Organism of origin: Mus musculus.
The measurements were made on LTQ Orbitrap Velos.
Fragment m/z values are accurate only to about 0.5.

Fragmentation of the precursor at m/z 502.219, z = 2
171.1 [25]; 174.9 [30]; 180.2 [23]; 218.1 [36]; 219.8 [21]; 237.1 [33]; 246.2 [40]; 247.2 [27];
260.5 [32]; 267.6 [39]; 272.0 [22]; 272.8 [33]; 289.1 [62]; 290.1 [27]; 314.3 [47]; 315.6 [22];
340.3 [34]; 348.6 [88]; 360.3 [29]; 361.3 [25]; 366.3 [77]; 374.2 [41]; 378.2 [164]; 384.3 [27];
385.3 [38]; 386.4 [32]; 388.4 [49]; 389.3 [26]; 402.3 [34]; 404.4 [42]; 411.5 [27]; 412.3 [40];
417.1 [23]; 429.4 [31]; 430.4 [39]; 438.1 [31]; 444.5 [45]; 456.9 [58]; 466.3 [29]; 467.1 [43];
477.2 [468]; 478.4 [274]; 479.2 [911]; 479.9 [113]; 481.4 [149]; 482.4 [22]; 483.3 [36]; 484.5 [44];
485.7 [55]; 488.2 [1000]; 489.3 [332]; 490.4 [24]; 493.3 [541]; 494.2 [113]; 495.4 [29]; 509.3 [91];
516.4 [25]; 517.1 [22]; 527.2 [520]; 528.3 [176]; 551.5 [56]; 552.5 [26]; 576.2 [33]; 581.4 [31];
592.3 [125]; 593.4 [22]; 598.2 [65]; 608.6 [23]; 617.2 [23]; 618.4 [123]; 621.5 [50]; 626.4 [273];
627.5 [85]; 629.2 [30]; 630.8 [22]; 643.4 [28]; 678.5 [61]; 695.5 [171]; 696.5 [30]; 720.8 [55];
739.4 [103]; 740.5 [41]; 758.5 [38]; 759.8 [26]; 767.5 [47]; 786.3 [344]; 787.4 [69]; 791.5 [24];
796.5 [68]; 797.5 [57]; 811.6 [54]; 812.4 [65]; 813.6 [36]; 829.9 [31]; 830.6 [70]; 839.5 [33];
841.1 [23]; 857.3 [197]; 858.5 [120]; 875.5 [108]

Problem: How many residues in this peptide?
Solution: Residue count: 7.

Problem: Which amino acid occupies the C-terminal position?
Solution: Residue: lysine (K).

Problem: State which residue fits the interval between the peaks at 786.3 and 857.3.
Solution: Observed difference: 71.0. Matching residue: alanine (A). Residue mass: 71.0.

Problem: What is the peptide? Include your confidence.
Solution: KC[+57.0215]T[+79.9663]RC[+57.0215]AK
ID confidence: 90%

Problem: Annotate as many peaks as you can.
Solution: y2 = 218.1 | y3 = 378.2 | y6 = 875.5 | b2 = 289.1 | b4 = 626.4 | b5 = 786.3 | b6 = 857.3 | b2-NH3 = 272.0 | precursor-H2O++ = 493.3 | b4 13C = 627.5 | b5 13C = 787.4 | b6 13C = 858.5